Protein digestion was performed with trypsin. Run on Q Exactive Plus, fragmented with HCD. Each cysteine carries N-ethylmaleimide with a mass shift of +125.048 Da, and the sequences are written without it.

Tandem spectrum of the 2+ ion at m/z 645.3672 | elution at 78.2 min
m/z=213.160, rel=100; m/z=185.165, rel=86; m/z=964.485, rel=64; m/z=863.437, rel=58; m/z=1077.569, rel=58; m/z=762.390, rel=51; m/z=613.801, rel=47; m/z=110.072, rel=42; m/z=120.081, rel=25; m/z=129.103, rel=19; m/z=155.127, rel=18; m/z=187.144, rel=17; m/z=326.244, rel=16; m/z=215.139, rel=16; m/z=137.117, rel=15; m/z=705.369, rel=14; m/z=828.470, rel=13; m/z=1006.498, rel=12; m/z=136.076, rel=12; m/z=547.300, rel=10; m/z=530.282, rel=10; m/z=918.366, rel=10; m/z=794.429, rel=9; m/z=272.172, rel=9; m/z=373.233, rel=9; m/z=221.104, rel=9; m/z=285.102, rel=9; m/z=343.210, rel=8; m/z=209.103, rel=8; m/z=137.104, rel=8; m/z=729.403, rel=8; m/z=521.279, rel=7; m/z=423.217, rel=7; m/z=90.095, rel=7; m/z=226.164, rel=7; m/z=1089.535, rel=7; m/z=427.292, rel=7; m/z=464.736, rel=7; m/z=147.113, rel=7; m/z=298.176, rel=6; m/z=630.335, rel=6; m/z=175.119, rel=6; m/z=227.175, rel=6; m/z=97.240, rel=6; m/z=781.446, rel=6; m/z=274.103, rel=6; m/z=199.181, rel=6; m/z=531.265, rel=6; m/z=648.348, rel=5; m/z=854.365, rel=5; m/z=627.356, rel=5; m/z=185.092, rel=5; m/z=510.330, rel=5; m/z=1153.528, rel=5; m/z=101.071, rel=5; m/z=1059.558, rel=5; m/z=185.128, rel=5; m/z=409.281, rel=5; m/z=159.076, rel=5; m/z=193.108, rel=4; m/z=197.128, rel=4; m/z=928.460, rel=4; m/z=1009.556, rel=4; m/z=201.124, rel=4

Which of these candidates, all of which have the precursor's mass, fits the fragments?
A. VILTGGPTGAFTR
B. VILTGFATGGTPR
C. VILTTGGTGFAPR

Answer: C

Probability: 99%
Identified fragments: 120.081 imm(F) | 159.076 internal-TG | 175.119 y1 | 185.165 a2 | 187.144 internal-LT-CO | 197.128 internal-LT-H2O | 199.181 internal-IL-CO | 213.160 b2 | 215.139 internal-LT | 227.175 internal-IL | 272.172 y2 | 326.244 b3 | 343.210 y3 | 409.281 b4-H2O | 423.217 y9-H2O²⁺ | 427.292 b4 | 510.330 b5-H2O | 547.300 y5 | 630.335 y6-H2O | 648.348 y6 | 705.369 y7 | 762.390 y8 | 863.437 y9 | 964.485 y10 | 1059.558 y11-H2O | 1077.569 y11